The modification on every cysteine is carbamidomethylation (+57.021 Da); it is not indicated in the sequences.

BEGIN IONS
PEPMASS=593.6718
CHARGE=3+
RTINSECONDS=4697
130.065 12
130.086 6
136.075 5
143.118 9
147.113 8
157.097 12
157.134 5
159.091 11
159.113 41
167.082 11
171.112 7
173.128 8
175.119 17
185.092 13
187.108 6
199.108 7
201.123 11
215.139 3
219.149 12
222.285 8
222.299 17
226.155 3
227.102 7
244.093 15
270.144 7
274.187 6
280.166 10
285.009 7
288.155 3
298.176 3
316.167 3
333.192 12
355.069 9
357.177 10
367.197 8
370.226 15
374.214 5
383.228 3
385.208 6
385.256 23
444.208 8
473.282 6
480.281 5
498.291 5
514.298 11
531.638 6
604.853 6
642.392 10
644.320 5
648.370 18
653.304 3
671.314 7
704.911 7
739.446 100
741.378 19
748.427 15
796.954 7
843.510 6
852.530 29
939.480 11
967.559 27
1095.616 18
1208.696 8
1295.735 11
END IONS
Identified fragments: 175.119 (y1 +R) | 385.256 (y3 +PI) | 514.298 (y4 +E) | 642.392 (y5 +K) | 739.446 (y6 +P) | 370.226 (y6^2) | 852.530 (y7 +I) | 967.559 (y8 +D) | 1095.616 (y9 +Q) | 1208.696 (y10 +L) | 604.853 (y10^2) | 1295.735 (y11 +S) | 648.370 (y11^2) | 704.911 (y12^2 +L) | 748.427 (y13^2 +S) | 796.954 (y14^2 +P) | 531.638 (y14^3) | 187.108 (b2 +SV) | 159.113 (a2) | 157.097 (internal-PS-CO) | 167.082 (internal-PS-H2O) | 173.128 (internal-SL-CO) | 185.092 (internal-PS) | 199.108 (internal-EP-CO) | 201.123 (internal-SL) | 226.155 (internal-PK) | 227.102 (internal-EP) | 244.093 (internal-QD) | 270.144 (internal-SLS-H2O) | 280.166 (internal-PSL-H2O) | 288.155 (internal-SLS) | 298.176 (internal-PSL) | 357.177 (internal-LQD) | 385.208 (internal-PSLS) | 444.208 (internal-SLQD) | 498.291 (internal-PSLSL)
Call: SVPSLSLQDIPKEPIR
Match confidence: 0.99
Other contenders: n/a
Modified residues: none | Monoisotopic mass: 1777.9938 Da | Explained intensity: 70% | Bond coverage: 13 of 15 | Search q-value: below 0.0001 | From protein: Peptidase M16C associated domain-containing protein (KK1_033364, A0A151RRD0) | Organism: Cajanus cajan | Neutral mass: 1777.994 Da

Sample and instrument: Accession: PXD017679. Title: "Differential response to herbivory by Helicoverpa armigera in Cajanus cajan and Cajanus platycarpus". Sample organism: Cajanus cajan. Conditions of this sample: material: leaf. Proteins were subjected to digestion with trypsin. Recorded on Q Exactive HF.